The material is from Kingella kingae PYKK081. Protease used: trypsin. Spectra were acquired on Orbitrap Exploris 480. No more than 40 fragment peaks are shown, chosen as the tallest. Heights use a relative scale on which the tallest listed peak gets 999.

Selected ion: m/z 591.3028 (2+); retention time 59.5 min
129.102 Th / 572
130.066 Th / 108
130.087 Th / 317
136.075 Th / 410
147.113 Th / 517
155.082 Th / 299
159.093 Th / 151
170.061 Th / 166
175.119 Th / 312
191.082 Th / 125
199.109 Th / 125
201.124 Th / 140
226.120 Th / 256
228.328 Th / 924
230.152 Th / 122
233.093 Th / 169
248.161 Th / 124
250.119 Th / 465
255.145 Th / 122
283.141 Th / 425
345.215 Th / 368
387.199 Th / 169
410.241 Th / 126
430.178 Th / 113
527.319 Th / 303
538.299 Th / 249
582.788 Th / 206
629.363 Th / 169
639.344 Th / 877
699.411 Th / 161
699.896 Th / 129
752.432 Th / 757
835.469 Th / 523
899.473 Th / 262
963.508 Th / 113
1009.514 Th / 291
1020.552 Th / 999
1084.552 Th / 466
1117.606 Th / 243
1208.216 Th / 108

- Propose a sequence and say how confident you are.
  PGQM(+15.99)LTSYLR
Confidence: near certain, 99%

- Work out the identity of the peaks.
  y9-CH4SO 1020.55
y5 639.34
y6 752.43
y7-CH4SO 835.47
y9 1084.55
b3 283.14
imm(Y) 136.08
y1 175.12
b2 155.08
y8-H2O 1009.51
y7 899.47
y4 538.30
precursor-NH3^2 582.79
a3 255.15
b4 430.18

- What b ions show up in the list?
  b2, b3 and b4.

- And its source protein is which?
  PilC1 (pilC1, B6SE66), residues 213 to 222.

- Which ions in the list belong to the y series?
  y1, y4, y5, y6, y7 and y9.

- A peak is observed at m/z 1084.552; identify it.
  Ion: y9. m/z: 1084.552. Corresponds to the last 9 residues (GQMLTSYLR), charge 1+.